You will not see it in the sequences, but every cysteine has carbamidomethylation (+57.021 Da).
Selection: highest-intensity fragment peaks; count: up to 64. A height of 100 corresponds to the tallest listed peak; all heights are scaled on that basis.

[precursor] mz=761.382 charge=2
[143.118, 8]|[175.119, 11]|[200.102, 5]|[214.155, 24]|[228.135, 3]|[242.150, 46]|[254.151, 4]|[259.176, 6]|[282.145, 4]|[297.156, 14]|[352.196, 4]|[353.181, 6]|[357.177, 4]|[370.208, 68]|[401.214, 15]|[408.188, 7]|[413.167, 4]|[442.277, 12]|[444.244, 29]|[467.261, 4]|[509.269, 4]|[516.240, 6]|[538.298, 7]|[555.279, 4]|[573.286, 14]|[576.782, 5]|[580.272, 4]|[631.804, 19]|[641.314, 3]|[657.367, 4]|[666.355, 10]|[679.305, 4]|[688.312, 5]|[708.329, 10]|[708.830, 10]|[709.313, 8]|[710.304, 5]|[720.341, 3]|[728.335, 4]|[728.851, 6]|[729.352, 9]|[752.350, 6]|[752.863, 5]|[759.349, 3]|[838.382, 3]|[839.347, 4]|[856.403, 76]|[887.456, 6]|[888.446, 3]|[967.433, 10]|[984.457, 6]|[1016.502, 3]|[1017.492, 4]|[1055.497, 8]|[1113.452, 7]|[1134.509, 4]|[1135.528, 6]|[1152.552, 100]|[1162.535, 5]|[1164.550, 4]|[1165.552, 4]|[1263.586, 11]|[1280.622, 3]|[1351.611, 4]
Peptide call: (ac)-KAQPAQPADEPAEK (85%); or K(ac)AQPAQPADEPAEK (15%)
The peaks do not settle the modification site.
Matched intensity: 71%; Protein: Proteasome subunit alpha type-1 (PSMA1, P25786); Observed mass: 1520.749 Da; Residues the ladder does not order: K1-A2, P11-K14
Fragment matches, taking the likeliest candidate: {"y4": 444.244, "y5": 573.286, "y6": 688.312, "y7": 759.349, "y8": 856.403, "y9": 984.457, "y10": 1055.497, "y11": 1152.552, "y11 2+": 576.782, "b2": 242.150, "b3": 370.208, "b4": 467.261, "b5": 538.298, "b6": 666.355, "y5-H2O": 555.279, "y9-NH3": 967.433, "y11-NH3": 1135.528, "y12-NH3": 1263.586, "y12-H2O 2+": 631.804, "b3-H2O": 352.196, "b3-NH3": 353.181, "a1": 143.118, "a2": 214.155, "precursor-NH3 2+": 752.863, "internal AQ": 200.102, "internal AQP": 297.156, "internal PADE": 413.167, "internal PAQPAD": 580.272}

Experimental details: Material from Homo sapiens was analysed. Experimental condition: run type: fraction series; strain: Jurkat; material: cell lysate; extract: ubiquitinated peptides (COFRADIC enrichment); method: Q Exactive. The proteins had been digested by trypsin. Fragmentation = HCD.